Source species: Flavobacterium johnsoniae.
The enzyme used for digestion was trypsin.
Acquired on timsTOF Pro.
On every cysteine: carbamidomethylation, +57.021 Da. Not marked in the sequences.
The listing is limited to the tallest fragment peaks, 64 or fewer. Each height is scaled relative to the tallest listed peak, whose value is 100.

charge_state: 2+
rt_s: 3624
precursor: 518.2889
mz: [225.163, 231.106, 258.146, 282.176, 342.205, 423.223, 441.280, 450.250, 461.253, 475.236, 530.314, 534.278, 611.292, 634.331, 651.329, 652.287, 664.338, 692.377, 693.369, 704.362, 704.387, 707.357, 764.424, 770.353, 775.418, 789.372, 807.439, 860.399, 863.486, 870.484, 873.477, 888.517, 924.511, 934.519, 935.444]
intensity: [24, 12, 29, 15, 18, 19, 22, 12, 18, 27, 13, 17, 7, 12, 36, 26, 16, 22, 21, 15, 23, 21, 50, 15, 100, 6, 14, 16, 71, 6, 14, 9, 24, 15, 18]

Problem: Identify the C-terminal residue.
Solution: K = lysine.

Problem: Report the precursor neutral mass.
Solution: The expression (m/z − 1.00728) × 2 evaluates to 1034.563 Da.

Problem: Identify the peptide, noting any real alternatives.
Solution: TAVLEVFEK (99%)

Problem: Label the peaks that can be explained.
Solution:
258.146 y2-H2O
423.223 y3
651.329 y5
764.424 y6
863.486 y7
934.519 y8

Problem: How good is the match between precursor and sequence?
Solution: Theory gives m/z 518.2897; the error is then -1.5 ppm.

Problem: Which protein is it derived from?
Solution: Fur family transcriptional regulator, ferric uptake regulator (SAMN05444388_108109, A0A1M6PK40), residues 11 to 19.

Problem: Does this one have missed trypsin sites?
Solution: Count: 0.

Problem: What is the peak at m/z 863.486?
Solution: The annotation at m/z 863.486 is y7, which stands for the last 7 residues (VLEVFEK), charge 1+.